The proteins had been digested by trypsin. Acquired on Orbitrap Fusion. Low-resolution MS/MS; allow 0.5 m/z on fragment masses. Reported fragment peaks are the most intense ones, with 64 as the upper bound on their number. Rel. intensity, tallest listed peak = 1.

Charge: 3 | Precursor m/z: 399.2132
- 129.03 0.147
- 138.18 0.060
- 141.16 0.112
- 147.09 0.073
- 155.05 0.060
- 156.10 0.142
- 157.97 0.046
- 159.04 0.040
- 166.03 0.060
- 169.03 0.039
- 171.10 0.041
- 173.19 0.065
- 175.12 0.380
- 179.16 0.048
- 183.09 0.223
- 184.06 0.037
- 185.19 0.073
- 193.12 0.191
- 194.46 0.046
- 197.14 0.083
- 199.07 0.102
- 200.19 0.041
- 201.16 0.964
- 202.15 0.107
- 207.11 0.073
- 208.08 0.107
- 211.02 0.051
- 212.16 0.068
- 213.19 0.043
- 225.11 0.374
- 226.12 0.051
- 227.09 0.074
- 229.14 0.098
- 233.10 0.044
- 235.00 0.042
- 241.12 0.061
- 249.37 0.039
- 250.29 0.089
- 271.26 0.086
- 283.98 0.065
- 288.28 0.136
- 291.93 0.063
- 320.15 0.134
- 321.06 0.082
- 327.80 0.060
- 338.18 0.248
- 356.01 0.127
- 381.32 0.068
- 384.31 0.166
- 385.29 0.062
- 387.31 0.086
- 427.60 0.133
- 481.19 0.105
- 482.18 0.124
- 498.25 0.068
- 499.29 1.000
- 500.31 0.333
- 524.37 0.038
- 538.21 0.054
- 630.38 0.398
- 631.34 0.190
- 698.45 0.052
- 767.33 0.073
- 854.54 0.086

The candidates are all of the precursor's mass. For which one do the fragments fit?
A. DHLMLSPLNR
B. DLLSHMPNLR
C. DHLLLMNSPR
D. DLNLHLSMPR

The answer is B. How many b and y ions does each candidate match? 6 for A, 12 for B, 2 for C and 4 for D.

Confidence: almost certain, 99%
Fragment ions: 499.29 [y4+] | 201.16 [a2+] | 630.38 [y5+] | 175.12 [y1+] | 500.31 [y4+ isotope] | 631.34 [y5+ isotope] | 384.31 [y6++ or y3-H2O+] | 288.28 [y2+] | 427.60 [y7++] | 229.14 [b2+] | 250.29 [y4++] | 854.54 [y7+] | 271.26 [y2-NH3+] | 767.33 [y6+]